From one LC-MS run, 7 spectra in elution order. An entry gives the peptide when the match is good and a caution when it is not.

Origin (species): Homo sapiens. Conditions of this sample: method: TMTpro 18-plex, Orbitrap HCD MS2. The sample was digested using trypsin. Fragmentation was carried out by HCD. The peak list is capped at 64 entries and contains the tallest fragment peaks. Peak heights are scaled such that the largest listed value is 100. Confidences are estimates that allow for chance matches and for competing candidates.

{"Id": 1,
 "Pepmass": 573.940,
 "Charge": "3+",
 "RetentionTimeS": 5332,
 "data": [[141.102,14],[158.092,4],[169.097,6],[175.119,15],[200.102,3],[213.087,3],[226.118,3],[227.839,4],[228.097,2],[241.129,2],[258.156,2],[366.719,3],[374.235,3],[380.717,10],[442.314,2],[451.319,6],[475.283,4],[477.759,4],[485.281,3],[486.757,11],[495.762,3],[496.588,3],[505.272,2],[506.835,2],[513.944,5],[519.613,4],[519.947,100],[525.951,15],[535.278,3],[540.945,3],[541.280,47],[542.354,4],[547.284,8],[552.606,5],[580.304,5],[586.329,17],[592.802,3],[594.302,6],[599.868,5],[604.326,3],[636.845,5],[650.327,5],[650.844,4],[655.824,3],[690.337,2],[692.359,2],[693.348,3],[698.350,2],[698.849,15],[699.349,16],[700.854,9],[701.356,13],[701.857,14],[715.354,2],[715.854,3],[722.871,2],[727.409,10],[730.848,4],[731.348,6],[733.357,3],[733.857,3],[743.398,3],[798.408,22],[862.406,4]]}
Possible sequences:
1. [TMTpro]-S[Phospho]TERPDTNLM[Oxidation]R (prob. 0.75)
2. [TMTpro]-ST[Phospho]ERPDTNLM[Oxidation]R (prob. 0.25)
The site of the modification is ambiguous.
Protein match: Regulating synaptic membrane exocytosis protein 2 (RIMS2, Q9UQ26) | Measured neutral mass: 1718.798 Da
Peak identities for the first candidate: 175.119 = y1; 650.327 = y5; 862.406 = y7; 158.092 = y1-NH3; 258.156 = y2-CH4SO; 485.281 = y4-CH4SO; 586.329 = y5-CH4SO; 701.356 = y6-CH4SO; 798.408 = y7-CH4SO; 475.283 = b2-H3PO4; 604.326 = b3-H3PO4; 380.717 = b4-H3PO4^2+; 486.757 = b6-H3PO4^2+; 594.302 = b8-H3PO4^2+; 650.844 = b9-H3PO4^2+; 541.280 = prec-H3PO4^3+; 552.606 = prec-CH4SO^3+

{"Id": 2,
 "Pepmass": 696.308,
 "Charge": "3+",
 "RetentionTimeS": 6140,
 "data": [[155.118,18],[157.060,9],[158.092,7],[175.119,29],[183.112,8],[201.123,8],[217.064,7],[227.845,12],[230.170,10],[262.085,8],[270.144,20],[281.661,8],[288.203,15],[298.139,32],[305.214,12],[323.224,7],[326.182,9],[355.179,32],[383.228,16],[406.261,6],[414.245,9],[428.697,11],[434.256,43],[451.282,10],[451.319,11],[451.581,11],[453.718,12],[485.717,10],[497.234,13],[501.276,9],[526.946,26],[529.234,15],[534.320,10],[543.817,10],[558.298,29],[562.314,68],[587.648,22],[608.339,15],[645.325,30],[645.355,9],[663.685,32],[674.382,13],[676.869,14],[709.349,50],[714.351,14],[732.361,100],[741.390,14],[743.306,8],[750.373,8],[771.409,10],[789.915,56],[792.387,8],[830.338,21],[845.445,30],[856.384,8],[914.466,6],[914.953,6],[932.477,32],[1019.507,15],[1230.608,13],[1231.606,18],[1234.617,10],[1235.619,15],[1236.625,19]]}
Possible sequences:
1. [TMTpro]-EQM[Oxidation]M[Oxidation]NSSISSGSGS[Phospho]LR (prob. 0.90)
2. [TMTpro]-EQM[Oxidation]M[Oxidation]NSSISSGS[Phospho]GSLR (prob. 0.10)
The site of the modification is ambiguous.
Intensity explained: 49% | Cleavages seen: 8 of 15 | Protein match: Disks large homolog 1 (DLG1, Q12959) | Measured neutral mass: 2085.902 Da
Peak identities for the first candidate: 175.119 = y1; 288.203 = y2; 743.306 = y7; 830.338 = y8; 434.256 = b1; 562.314 = b2; 709.349 = b3; 856.384 = b4; 158.092 = y1-NH3; 414.245 = y4-H3PO4; 501.276 = y5-H3PO4; 558.298 = y6-H3PO4; 645.325 = y7-H3PO4; 732.361 = y8-H3PO4; 845.445 = y9-H3PO4; 932.477 = y10-H3PO4; 1019.507 = y11-H3PO4; 645.355 = b3-CH4SO; 792.387 = b4-CH4SO; 406.261 = a1; 534.320 = a2; 183.112 = internal SI-H2O; 201.123 = internal SI; 262.085 = internal M[Oxidation]N; 305.214 = whole tag

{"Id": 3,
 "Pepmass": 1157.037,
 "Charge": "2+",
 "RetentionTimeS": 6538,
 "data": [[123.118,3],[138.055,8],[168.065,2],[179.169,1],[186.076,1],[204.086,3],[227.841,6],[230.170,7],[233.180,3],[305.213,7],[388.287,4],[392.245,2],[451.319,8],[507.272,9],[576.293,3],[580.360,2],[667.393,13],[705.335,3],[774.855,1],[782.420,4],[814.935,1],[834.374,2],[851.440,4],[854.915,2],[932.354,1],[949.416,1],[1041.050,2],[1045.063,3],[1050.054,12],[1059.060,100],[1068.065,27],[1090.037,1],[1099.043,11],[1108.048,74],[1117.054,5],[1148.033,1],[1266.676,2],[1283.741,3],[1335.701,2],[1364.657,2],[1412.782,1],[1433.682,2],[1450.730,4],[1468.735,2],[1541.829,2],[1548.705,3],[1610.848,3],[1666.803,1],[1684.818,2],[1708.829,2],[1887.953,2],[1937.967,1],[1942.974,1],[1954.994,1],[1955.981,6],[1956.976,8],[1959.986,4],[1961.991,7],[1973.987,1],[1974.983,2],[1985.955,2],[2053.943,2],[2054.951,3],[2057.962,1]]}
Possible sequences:
1. [TMTpro]-SDS[Phospho]EEK[TMTpro]S[Phospho]DSEK[TMTpro] (prob. 0.99)
Intensity explained: 38% | Cleavages seen: 8 of 10 | Protein match: Translocation protein SEC62 (SEC62, Q99442) | Measured neutral mass: 2312.059 Da
Peak identities: 451.319 = y1; 580.360 = y2; 667.393 = y3; 782.420 = y4; 949.416 = y5; 392.245 = b1; 507.272 = b2; 932.354 = b5; 1364.657 = b6; 851.440 = y5-H3PO4; 1283.741 = y6-H3PO4; 1412.782 = y7-H3PO4; 1541.829 = y8-H3PO4; 1708.829 = y9-H3PO4; 854.915 = y9-H3PO4^2+; 576.293 = b3-H3PO4; 705.335 = b4-H3PO4; 834.374 = b5-H3PO4; 1266.676 = b6-H3PO4; 1433.682 = b7-H3PO4; 1548.705 = b8-H3PO4; 774.855 = b8-H3PO4^2+; 1108.048 = prec-H3PO4^2+; 1148.033 = prec-H2O^2+; 305.213 = whole tag

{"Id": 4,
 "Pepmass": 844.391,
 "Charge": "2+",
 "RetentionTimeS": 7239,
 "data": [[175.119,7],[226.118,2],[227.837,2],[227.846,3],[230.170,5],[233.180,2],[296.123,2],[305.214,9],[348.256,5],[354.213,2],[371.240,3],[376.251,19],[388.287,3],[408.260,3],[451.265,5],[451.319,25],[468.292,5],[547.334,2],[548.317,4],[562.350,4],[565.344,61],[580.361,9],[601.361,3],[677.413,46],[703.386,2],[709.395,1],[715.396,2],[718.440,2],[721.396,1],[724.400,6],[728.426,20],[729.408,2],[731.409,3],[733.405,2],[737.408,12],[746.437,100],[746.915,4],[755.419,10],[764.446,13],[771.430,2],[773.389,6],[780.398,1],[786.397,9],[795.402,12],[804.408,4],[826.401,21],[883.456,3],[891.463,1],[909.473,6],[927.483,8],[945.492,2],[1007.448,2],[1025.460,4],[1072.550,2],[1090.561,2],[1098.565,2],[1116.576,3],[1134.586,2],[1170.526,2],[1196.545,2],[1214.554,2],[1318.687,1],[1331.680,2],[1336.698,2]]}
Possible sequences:
1. [TMTpro]-APQTS[Phospho]SS[Phospho]PPPVR (prob. 0.50)
2. [TMTpro]-APQT[Phospho]SSS[Phospho]PPPVR (prob. 0.35)
3. [TMTpro]-APQTS[Phospho]S[Phospho]SPPPVR (prob. 0.05)
The site of the modification is ambiguous.
Protein match: Serine/arginine repetitive matrix protein 1 (SRRM1, Q8IYB3) | Measured neutral mass: 1686.767 Da
Peak identities for the first candidate: 175.119 = y1; 371.240 = y3; 468.292 = y4; 565.344 = y5; 376.251 = b1; 601.361 = b3; 354.213 = y3-NH3; 451.265 = y4-NH3; 548.317 = y5-NH3; 721.396 = y7-H3PO4; 1214.554 = y11-H3PO4; 771.430 = b5-H3PO4; 1025.460 = b7-H3PO4; 348.256 = a1; 795.402 = prec-H3PO4^2+; 305.214 = whole tag

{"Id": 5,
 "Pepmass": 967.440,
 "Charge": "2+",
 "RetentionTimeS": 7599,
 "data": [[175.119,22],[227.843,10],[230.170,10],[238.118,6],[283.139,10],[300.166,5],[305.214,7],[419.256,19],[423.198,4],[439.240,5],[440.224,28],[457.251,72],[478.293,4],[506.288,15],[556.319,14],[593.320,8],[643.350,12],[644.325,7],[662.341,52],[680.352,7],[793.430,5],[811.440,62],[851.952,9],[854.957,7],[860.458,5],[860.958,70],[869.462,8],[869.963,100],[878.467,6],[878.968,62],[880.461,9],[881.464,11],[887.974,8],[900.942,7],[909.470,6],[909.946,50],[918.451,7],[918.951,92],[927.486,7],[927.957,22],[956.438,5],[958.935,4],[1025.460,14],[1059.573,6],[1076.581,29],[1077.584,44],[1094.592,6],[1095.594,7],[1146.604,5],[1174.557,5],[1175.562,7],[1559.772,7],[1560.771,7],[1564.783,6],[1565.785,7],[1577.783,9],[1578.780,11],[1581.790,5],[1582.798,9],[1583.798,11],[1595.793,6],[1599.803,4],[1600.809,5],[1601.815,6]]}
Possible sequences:
1. [TMTpro]-NSSS[Phospho]PVS[Phospho]PASVPGQR (prob. 0.98)
Intensity explained: 37% | Cleavages seen: 10 of 14 | Protein match: Probable E3 ubiquitin-protein ligase IRF2BPL (IRF2BPL, Q9H1B7) | Measured neutral mass: 1932.865 Da
Peak identities: 175.119 = y1; 457.251 = y4; 556.319 = y5; 643.350 = y6; 811.440 = y8; 1174.557 = y11; 419.256 = b1; 506.288 = b2; 593.320 = b3; 956.438 = b6; 439.240 = y4-H2O; 440.224 = y4-NH3; 793.430 = y8-H2O; 880.461 = y9-H3PO4; 1076.581 = y11-H3PO4; 662.341 = b4-H3PO4; 1025.460 = b7-H3PO4; 478.293 = a2; 918.451 = prec-H3PO4^2+; 283.139 = internal PGQ; 305.214 = whole tag

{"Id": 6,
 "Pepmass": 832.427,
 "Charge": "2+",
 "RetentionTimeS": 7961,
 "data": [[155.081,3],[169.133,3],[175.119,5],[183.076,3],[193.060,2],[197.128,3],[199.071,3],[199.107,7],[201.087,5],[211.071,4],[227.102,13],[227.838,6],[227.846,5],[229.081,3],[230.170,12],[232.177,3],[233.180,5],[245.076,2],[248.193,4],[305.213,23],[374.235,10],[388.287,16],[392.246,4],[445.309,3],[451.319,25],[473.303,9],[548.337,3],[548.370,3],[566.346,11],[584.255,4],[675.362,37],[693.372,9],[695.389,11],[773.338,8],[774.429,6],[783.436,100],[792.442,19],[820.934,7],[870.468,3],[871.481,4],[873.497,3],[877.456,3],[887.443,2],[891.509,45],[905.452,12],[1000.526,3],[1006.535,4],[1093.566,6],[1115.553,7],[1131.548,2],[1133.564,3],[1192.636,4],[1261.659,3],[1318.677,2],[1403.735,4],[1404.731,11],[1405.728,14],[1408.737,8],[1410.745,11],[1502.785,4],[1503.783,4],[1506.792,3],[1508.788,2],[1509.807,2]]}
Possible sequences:
1. [TMTpro]-S[Phospho]VSDPVEDK[TMTpro] (prob. 0.98)
Intensity explained: 55% | Cleavages seen: 7 of 8 | Protein match: Biorientation of chromosomes in cell division protein 1-like 1 (BOD1L1, Q8NFC6) | Measured neutral mass: 1662.839 Da
Peak identities: 451.319 = y1; 566.346 = y2; 695.389 = y3; 891.509 = y5; 1006.535 = y6; 1093.566 = y7; 1192.636 = y8; 773.338 = b4; 548.337 = y2-H2O; 873.497 = y5-H2O; 473.303 = b2-H3PO4; 675.362 = b4-H3PO4; 871.481 = b6-H3PO4; 1000.526 = b7-H3PO4; 1115.553 = b8-H3PO4; 783.436 = prec-H3PO4^2+; 169.133 = internal PV-CO; 197.128 = internal PV; 245.076 = internal ED; 305.213 = whole tag

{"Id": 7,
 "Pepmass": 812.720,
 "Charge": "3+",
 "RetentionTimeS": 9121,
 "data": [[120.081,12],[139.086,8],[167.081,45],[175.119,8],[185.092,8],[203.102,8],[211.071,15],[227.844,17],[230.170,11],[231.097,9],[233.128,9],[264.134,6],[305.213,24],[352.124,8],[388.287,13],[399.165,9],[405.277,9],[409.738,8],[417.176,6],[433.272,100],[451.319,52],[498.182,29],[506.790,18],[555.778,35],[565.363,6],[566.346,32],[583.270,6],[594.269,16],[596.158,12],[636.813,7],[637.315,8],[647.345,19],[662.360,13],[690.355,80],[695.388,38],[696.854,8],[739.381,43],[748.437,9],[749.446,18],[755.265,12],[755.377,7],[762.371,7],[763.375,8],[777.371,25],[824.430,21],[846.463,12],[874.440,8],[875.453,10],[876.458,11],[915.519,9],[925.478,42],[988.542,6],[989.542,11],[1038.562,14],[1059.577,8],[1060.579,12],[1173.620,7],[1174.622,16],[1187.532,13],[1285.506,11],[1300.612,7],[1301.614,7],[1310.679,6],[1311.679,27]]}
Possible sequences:
1. [TMTpro]-QPC[Carbamidomethyl]PSES[Phospho]DIITEEDK[TMTpro] (prob. 0.85)
2. [TMTpro]-QPC[Carbamidomethyl]PS[Phospho]ESDIITEEDK[TMTpro] (prob. 0.15)
The site of the modification is ambiguous.
Intensity explained: 44% | Cleavages seen: 10 of 14 | Protein match: PC4 and SFRS1-interacting protein (PSIP1, O75475) | Measured neutral mass: 2435.138 Da
Peak identities for the first candidate: 451.319 = y1; 566.346 = y2; 695.388 = y3; 824.430 = y4; 925.478 = y5; 1038.562 = y6; 433.272 = b1; 690.355 = b3; 874.440 = b5; 1285.506 = b8; 1187.532 = b8-H3PO4; 1300.612 = b9-H3PO4; 405.277 = a1; 662.360 = a3; 596.158 = internal PSES[Phospho]D; 305.213 = whole tag; 1301.614 = b9-H3PO4 iso1